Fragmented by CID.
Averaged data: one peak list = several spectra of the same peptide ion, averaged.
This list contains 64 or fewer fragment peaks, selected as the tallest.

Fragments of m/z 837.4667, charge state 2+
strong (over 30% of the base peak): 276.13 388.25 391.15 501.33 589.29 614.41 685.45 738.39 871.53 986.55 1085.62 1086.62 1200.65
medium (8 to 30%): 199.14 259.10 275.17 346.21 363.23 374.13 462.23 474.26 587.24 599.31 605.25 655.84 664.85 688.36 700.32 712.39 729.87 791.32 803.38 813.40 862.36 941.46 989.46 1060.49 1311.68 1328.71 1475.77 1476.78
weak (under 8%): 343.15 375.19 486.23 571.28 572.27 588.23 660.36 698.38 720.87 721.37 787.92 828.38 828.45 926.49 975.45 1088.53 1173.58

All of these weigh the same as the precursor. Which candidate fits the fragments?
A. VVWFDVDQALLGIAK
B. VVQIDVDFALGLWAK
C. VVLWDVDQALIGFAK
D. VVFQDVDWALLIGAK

Select D (VVFQDVDWALLIGAK). b and y ions that find a matching peak: 11 for A, 4 for B, 5 for C and 23 for D.

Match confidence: 99%
Interpreted peaks: [(275.17, "y3"), (388.25, "y4"), (501.33, "y5"), (614.41, "y6"), (685.45, "y7"), (871.53, "y8"), (986.55, "y9"), (1085.62, "y10"), (1200.65, "y11"), (1328.71, "y12"), (664.85, "y12^2+"), (1475.77, "y13"), (738.39, "y13^2+"), (787.92, "y14^2+"), (199.14, "b2"), (346.21, "b3"), (474.26, "b4"), (589.29, "b5"), (688.36, "b6"), (803.38, "b7"), (989.46, "b8"), (1060.49, "b9"), (1173.58, "b10"), (1311.68, "y12-NH3"), (655.84, "y12-H2O^2+"), (729.87, "y13-NH3^2+"), (571.28, "b5-H2O"), (572.27, "b5-NH3"), (660.36, "a6"), (828.45, "p-H2O^2+"), (276.13, "internal FQ"), (343.15, "internal QDV"), (375.19, "internal VFQ"), (391.15, "internal FQD"), (486.23, "internal DWAL"), (1086.62, "y10 13C"), (1476.78, "y13 13C")]